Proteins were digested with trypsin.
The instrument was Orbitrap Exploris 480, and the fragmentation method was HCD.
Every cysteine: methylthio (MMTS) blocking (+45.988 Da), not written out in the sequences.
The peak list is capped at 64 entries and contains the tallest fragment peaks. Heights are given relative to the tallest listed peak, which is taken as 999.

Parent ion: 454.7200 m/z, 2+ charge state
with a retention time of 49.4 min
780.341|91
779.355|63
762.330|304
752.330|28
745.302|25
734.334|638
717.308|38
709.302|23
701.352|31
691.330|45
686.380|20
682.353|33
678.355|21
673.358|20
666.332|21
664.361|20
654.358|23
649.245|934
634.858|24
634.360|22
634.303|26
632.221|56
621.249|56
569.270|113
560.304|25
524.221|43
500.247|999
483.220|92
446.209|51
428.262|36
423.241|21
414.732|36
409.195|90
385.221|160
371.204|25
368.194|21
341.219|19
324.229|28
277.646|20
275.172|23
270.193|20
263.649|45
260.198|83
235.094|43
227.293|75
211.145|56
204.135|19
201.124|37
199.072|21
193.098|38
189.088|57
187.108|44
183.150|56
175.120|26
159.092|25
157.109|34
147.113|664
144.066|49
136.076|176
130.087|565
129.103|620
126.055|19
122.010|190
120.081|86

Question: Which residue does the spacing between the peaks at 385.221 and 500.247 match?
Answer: It works out to 115.026, which fits aspartate (D) (residue mass 115.027).

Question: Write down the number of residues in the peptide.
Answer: It has 7 residues.

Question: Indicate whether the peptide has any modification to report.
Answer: No, none to report.

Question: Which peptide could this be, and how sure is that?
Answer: RLDDCLK
Conf.: near certain
Other contenders: n/a

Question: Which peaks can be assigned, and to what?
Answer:
m/z 147.113: y(1)
m/z 260.198: y(2)
m/z 409.195: y(3)
m/z 524.221: y(4)
m/z 752.330: y(6)
m/z 270.193: b(2)
m/z 385.221: b(3)
m/z 500.247: b(4)
m/z 649.245: b(5)
m/z 762.330: b(6)
m/z 129.103: y(1)-H2O
m/z 130.087: y(1)-NH3
m/z 368.194: b(3)-NH3
m/z 483.220: b(4)-NH3
m/z 632.221: b(5)-NH3
m/z 745.302: b(6)-NH3
m/z 621.249: a(5)
m/z 734.334: a(6)
m/z 446.209: precursor-NH3++

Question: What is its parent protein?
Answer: 3-oxoacyl-[acyl-carrier-protein] synthase I, chloroplastic (KAS1, P52410), residues 127 to 133 (not unique: other genes encoding it, 1).